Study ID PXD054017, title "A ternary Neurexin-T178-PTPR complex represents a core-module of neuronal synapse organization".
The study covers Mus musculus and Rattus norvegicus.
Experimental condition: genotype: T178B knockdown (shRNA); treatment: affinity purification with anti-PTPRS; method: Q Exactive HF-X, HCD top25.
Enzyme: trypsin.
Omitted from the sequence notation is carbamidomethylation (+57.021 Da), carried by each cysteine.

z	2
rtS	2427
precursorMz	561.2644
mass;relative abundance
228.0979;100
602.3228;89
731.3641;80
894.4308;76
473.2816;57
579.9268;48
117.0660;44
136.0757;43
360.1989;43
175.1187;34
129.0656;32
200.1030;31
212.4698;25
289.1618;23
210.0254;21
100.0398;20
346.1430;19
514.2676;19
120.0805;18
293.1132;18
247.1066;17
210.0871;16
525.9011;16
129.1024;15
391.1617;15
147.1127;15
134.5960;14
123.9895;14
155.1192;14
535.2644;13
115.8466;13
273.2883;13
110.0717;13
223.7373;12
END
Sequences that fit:
#1 [Formyl]-AQYEEIANR (prob. 90%)
Mods: formylation on the N-terminus
Molecular formula: C47H72N14O18
Calculated monoisotopic mass: 1120.5149 Da
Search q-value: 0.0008
Measured neutral mass: 1120.514 Da
Identified fragments:
y1	175.1187
y2	289.1618
y3	360.1989
y4	473.2816
y5	602.3228
y6	731.3641
y7	894.4308
b1	100.0398
b2	228.0979
b3	391.1617
b2-18	210.0871
a2	200.1030
int. YE	293.1132
imm Y	136.0757